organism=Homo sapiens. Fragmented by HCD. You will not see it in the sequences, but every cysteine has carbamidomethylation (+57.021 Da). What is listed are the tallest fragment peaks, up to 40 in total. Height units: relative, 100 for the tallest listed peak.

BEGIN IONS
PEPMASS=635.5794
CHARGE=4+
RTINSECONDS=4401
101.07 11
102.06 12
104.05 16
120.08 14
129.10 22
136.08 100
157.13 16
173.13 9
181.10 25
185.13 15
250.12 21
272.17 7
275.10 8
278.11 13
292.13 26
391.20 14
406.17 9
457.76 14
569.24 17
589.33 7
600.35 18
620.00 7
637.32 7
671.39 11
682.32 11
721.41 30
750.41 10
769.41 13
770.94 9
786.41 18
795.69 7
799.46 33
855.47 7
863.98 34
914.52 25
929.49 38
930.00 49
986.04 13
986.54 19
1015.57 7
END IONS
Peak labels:
721.41 y13(2+)
770.94 y14(2+)
799.46 y15(2+)
863.98 y16(2+)
929.49 y17(2+)
620.00 y17(3+)
986.04 y18(2+)
292.13 b2
406.17 b3
569.24 b4
682.32 b5
855.47 y16-NH3(2+)
275.10 b2-NH3
250.12 internal NY-CO
278.11 internal NY
391.20 internal NYI
101.07 imm. Q
102.06 imm. E
104.05 imm. M
136.08 imm. Y
930.00 y17(2+) M+1
986.54 y18(2+) M+1
Candidate: YQNYIMEGVKATIKDASLQPRN
Assignment confidence: 0.90
Other possibilities: none in contention
PTMs: none | Chemical formula: C111H179N31O35S | Theoretical neutral mass: 2538.2901 Da | Precursor mass error: -0.6 ppm | Explained intensity: 67% | Observed mass: 2538.288 Da